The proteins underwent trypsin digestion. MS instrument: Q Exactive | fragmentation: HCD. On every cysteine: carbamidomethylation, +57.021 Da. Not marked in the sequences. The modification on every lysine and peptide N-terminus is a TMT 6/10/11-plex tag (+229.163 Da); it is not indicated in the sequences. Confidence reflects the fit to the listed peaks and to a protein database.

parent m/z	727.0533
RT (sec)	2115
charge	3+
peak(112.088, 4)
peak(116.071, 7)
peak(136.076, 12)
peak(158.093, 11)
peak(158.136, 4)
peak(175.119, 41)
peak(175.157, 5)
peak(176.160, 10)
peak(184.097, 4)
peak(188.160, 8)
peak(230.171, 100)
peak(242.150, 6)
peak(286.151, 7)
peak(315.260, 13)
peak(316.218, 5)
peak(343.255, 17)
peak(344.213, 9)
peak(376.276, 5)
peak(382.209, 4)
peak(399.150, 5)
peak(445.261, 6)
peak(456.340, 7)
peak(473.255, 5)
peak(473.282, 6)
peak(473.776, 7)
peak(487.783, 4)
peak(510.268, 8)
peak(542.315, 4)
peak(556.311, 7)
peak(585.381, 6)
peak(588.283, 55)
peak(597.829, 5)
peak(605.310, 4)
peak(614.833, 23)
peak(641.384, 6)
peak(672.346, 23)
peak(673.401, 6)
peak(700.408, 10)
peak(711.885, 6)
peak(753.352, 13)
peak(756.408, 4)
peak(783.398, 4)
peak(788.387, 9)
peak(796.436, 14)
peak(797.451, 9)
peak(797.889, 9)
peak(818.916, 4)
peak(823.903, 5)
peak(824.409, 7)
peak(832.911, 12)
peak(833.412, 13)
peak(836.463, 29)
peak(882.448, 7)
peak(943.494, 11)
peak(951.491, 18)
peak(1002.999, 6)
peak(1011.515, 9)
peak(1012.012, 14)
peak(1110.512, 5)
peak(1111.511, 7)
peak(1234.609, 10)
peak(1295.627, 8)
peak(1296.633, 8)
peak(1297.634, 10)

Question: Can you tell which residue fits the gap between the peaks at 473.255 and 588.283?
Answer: For a gap of 115.028, the match is aspartate (D), with residue mass 115.027.

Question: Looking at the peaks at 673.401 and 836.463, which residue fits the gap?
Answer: The gap equals 163.062 and corresponds to tyrosine (Y), which has a residue mass of 163.063.

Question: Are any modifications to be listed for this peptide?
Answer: No.

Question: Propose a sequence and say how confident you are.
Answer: NEDKPADDYSAVLQR
How sure: secure, 99%

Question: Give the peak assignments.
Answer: 112.088 is immonium R-NH3, 136.076 is immonium Y, 158.093 is y1-NH3, 175.119 is y1, 230.171 is tag ion, 242.150 is internal LQ, 286.151 is y2-NH3, 316.218 is a1, 344.213 is b1, 399.150 is internal PADD, 445.261 is a2, 473.255 is b2, 588.283 is b3, 614.833 is b7(2+), 641.384 is internal DKPA, 672.346 is b8(2+), 673.401 is y6, 788.387 is b10-H2O(2+), 796.436 is y12(2+), 823.903 is b11-H2O(2+), 824.409 is b11-H2O(2+)+i, 832.911 is b11(2+), 833.412 is b11(2+)+i, 836.463 is y7, 882.448 is b12(2+), 951.491 is y8, 1234.609 is y11